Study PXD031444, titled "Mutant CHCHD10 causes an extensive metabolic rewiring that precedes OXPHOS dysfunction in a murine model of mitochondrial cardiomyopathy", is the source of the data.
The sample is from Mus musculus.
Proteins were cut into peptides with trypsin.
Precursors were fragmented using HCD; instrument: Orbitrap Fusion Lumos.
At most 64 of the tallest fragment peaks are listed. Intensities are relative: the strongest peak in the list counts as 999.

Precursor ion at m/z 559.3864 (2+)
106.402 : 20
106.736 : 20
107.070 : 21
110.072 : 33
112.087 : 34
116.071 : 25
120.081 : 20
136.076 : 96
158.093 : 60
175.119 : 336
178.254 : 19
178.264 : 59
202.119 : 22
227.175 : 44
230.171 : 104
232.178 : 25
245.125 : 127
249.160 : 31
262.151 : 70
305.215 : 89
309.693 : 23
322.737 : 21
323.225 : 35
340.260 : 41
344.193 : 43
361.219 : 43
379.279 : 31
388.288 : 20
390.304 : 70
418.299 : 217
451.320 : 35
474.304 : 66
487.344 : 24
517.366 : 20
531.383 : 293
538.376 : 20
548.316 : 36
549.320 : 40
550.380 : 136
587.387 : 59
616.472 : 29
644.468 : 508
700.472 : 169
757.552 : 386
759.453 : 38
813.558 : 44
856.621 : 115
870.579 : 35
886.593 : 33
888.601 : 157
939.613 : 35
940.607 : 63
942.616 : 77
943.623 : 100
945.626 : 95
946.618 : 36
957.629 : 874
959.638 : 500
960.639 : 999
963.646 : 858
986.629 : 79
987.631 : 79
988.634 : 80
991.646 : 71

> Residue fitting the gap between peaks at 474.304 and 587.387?
The peaks are 113.083 apart, matching leucine or isoleucine (L/I) with residue mass 113.084.

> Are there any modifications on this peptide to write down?
Yes, specifically a TMTpro tag on the N-terminus.

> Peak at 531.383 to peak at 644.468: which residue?
Between the peaks lies a gap of 113.085, matching leucine or isoleucine (L/I), for which the residue mass is 113.084.

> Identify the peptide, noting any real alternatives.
{"[+304.2071]-LLILVSR": "fairly high, 95%"}

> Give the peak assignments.
m/z 644.468: b3
m/z 757.552: b4
m/z 175.119: y1
m/z 531.383: b2
m/z 418.299: b1
m/z 700.472: y6
m/z 550.380: prec-H2O²⁺
m/z 245.125: y2-NH3
m/z 856.621: b5
m/z 305.215: tag ion
m/z 390.304: a1
m/z 262.151: y2
m/z 474.304: y4
m/z 158.093: y1-NH3
m/z 587.387: y5
m/z 361.219: y3
m/z 344.193: y3-NH3
m/z 340.260: internal LIL
m/z 112.087: imm(R-NH3)
m/z 616.472: a3

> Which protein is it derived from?
C->U-editing enzyme APOBEC-2 (Apobec2, Q9WV35), residues 147 to 153; it is shared, with other genes numbering 1.